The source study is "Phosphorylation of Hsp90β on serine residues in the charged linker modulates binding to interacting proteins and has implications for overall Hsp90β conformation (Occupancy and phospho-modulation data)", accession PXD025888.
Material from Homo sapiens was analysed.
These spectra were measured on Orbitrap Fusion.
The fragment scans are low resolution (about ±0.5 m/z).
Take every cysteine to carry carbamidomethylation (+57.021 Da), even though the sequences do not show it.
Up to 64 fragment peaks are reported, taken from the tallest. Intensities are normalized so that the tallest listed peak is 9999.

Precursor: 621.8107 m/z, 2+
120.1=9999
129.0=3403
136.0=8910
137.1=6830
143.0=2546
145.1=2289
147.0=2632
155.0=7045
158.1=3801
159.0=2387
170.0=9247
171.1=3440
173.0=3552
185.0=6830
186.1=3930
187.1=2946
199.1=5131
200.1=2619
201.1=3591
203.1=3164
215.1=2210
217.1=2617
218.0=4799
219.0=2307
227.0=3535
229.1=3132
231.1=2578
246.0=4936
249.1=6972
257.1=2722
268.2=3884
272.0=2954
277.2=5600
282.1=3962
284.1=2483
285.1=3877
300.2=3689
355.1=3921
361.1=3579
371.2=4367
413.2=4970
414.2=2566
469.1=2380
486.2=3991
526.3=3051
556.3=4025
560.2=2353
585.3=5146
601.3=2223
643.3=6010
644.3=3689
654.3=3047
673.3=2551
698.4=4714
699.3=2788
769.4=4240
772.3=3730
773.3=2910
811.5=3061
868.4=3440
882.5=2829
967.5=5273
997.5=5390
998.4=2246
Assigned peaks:
155.0 y1 +K[Label:13C(6)15N(2)]
284.1 y2 +E
371.2 y3 +S
486.2 y4 +D
585.3 y5 +V
698.4 y6 +I
811.5 y7 +I
882.5 y8 +A
997.5 y9 +D
246.0 b2 +NM
361.1 b3 +D
469.1 y4-NH3
229.1 b2-NH3
218.0 a2
699.3 y6 isotope
998.4 y9 isotope
Hits:
#1 NMDAIIVDSEK[Label:13C(6)15N(2)] (confidence 99%)
Modified residues: a heavy SILAC label on K11
Chemical formula: C45[13C]6H87N11[15N]2O20S
Precursor mass error: +1.2 ppm
Share of listed intensity explained: 25%
Source protein: Structural maintenance of chromosomes protein 1A (SMC1A, Q14683)
Residues the ladder does not order: N1-M2